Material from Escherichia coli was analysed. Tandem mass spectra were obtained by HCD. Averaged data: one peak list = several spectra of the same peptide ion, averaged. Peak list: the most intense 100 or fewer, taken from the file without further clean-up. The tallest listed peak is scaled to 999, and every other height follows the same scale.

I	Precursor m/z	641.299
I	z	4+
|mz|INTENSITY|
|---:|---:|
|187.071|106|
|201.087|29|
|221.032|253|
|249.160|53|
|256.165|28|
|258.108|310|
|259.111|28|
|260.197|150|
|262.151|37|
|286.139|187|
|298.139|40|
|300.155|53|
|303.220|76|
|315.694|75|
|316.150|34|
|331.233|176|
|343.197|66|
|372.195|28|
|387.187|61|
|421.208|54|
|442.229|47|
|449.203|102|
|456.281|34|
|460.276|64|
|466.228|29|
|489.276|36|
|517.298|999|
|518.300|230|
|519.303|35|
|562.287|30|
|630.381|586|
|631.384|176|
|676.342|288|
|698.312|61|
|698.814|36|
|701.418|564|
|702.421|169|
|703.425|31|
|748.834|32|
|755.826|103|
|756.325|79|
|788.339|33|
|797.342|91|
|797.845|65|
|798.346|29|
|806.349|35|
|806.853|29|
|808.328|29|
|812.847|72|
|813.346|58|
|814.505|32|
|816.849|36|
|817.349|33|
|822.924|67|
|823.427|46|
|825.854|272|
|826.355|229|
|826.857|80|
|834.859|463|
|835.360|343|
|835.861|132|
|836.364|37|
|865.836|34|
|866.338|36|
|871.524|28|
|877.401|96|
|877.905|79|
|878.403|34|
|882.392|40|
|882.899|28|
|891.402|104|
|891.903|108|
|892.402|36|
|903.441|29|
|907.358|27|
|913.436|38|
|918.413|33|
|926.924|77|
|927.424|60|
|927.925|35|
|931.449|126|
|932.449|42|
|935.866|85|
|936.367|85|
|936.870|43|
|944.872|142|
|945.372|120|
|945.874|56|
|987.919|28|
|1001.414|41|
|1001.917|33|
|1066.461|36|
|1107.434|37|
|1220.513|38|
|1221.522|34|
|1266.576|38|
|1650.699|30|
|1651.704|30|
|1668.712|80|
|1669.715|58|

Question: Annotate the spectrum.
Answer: y2 260.197; y3 331.233; y4 460.276; y5 517.298; y6 630.381; y6^2 315.694; y7 701.418; y8 814.505; y9 871.524; b3 286.139; b4 449.203; b5 562.287; b9 1066.461; b11 1266.576; b12^2 698.312; b13^2 755.826; b14-H3PO4^2 797.342; b15-H3PO4 1650.699; b15-H3PO4^2 825.854; b15-H2O^2 865.836; b16-H3PO4^2 882.392; a4 421.208; int. GE 187.071; int. EA 201.087; int. GEA 258.108; int. LGE 300.155; int. GEA iso1 259.111; y5 iso1 518.300; y5 iso2 519.303; y6 iso1 631.384; b12^2 iso1 698.814; y7 iso1 702.421; y7 iso2 703.425; b13^2 iso1 756.325; b14-H3PO4^2 iso1 797.845; b14-H3PO4^2 iso2 798.346; b15-H3PO4^2 iso1 826.355; b15-H3PO4^2 iso2 826.857; b15-H2O^2 iso1 866.338; b16-H3PO4^2 iso1 882.899; b15-H3PO4 iso1 1651.704

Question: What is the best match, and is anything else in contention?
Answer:
1) GDLYIDDHHTVEDT[+79.9663]GLALGEALK (prob. 99%)

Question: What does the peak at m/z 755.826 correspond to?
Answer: m/z 755.826: b13^2, the first 13 residues (GDLYIDDHHTVED), charge 2+.

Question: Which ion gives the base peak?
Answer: The m/z 517.298 peak is y5, meaning the last 5 residues (GEALK), charge 1+.

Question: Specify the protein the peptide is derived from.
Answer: Histidine biosynthesis bifunctional protein HisB (hisB, P06987), residues 222 to 244.

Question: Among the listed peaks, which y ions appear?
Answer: y2, y3, y4, y5, y6, y7, y8 and y9.